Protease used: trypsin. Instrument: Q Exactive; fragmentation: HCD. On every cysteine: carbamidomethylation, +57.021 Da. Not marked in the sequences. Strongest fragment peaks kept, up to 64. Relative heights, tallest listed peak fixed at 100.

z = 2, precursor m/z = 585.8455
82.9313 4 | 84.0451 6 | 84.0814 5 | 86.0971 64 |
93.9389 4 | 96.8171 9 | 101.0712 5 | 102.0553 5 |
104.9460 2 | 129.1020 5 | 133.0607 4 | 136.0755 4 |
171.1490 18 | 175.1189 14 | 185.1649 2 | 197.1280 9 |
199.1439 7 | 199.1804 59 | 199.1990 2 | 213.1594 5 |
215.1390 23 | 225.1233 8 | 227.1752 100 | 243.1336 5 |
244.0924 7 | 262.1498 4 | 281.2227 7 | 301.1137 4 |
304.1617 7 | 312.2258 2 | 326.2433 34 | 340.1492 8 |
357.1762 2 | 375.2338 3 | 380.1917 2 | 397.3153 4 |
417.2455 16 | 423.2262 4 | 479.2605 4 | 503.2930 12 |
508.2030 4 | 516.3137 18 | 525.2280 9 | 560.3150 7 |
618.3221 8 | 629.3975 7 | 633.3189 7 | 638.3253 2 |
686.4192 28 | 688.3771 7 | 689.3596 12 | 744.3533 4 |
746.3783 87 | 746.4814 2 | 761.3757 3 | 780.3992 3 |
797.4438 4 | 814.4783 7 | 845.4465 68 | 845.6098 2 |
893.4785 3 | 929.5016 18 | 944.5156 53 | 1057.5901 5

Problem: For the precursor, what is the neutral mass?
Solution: Using (m/z − 1.00728) × 2, the mass is 1169.676 Da.

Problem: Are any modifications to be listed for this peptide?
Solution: No, nothing to report.

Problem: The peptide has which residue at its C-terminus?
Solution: Residue: arginine (R).

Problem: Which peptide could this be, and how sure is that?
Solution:
1) ILVVGADQLSR, probability 99%

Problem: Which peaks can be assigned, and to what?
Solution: 175.1189 [y1], 262.1498 [y2], 375.2338 [y3], 503.2930 [y4], 618.3221 [y5], 689.3596 [y6], 746.3783 [y7], 845.4465 [y8], 423.2262 [y8(2+)], 944.5156 [y9], 1057.5901 [y10], 227.1752 [b2], 326.2433 [b3], 199.1804 [a2], 171.1490 [int VV-CO], 185.1649 [int LV-CO], 199.1439 [int VV], 213.1594 [int LV], 244.0924 [int DQ], 312.2258 [int LVV], 357.1762 [int DQL], 84.0451 [Q-NH3 immonium], 86.0971 [L/I immonium], 101.0712 [Q immonium]
Probably co-isolated: ELDQGLVLER/2 at m/z 586.32, with 243.1336 [b2], 304.1617 [y2], 417.2455 [y3], 516.3137 [y4], 629.3975 [y5], 686.4192 [y6], 814.4783 [y7], 929.5016 [y8]